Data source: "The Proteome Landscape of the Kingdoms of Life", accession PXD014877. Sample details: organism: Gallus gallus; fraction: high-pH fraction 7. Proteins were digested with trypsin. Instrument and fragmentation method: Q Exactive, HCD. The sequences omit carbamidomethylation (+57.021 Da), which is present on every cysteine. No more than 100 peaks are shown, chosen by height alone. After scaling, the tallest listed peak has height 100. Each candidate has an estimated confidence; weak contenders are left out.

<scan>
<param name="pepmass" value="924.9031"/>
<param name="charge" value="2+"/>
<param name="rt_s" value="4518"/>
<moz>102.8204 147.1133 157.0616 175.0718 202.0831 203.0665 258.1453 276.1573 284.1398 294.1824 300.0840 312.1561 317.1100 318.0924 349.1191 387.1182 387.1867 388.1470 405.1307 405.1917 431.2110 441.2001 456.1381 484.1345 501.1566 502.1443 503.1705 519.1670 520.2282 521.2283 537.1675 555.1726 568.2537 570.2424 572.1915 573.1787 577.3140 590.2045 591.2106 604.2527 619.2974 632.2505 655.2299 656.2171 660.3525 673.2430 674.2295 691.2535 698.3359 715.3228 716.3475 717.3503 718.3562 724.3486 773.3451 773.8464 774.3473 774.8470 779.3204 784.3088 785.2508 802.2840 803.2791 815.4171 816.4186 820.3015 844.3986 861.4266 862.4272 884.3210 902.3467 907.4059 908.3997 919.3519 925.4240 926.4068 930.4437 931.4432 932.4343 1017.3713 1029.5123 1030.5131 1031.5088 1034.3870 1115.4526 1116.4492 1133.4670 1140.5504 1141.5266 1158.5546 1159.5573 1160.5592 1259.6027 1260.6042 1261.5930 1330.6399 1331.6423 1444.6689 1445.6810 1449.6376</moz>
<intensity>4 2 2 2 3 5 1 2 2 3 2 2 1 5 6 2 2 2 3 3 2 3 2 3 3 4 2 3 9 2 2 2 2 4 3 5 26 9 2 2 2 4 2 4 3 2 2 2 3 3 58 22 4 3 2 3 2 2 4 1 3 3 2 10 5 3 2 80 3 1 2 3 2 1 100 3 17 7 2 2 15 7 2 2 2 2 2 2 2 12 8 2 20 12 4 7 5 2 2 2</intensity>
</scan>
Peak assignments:
147.1133 y1 +K
276.1573 y2 +E
405.1917 y3 +E
520.2282 y4 +D
619.2974 y5 +V
716.3475 y6 +P
815.4171 y7 +V
930.4437 y8 +D
1029.5123 y9 +V
1158.5546 y10 +E
1259.6027 y11 +T
1330.6399 y12 +A
1444.6689 y13 +N
203.0665 b2 +SD
318.0924 b3 +D
405.1307 b4 +S
519.1670 b5 +N
590.2045 b6 +A
691.2535 b7 +T
820.3015 b8 +E
919.3519 b9 +V
1034.3870 b10 +D
1133.4670 b11 +V
258.1453 y2-H2O
387.1867 y3-H2O
698.3359 y6-H2O
1140.5504 y10-H2O
1141.5266 y10-NH3
300.0840 b3-H2O
387.1182 b4-H2O
501.1566 b5-H2O
502.1443 b5-NH3
572.1915 b6-H2O
573.1787 b6-NH3
673.2430 b7-H2O
674.2295 b7-NH3
802.2840 b8-H2O
902.3467 b9-NH3
1017.3713 b10-NH3
1115.4526 b11-H2O
1116.4492 b11-NH3
175.0718 a2
202.0831 int(SN)
312.1561 int(DVP)
317.1100 int(DSN)
388.1470 int(DSNA)
441.2001 int(PVDE)
570.2424 int(PVDEE)
521.2283 y4 13C
591.2106 b6 13C
717.3503 y6 13C
718.3562 y6 13C2
816.4186 y7 13C
931.4432 y8 13C
1030.5131 y9 13C
1031.5088 y9 13C2
1159.5573 y10 13C
1160.5592 y10 13C2
1260.6042 y11 13C
1331.6423 y12 13C
1445.6810 y13 13C
Ranked matches:
1. SDDSNATEVDVPVDEEK, probability 0.99
Molecular formula: C74H117N19O36
Mass error: +0.4 ppm
Organism: Gallus gallus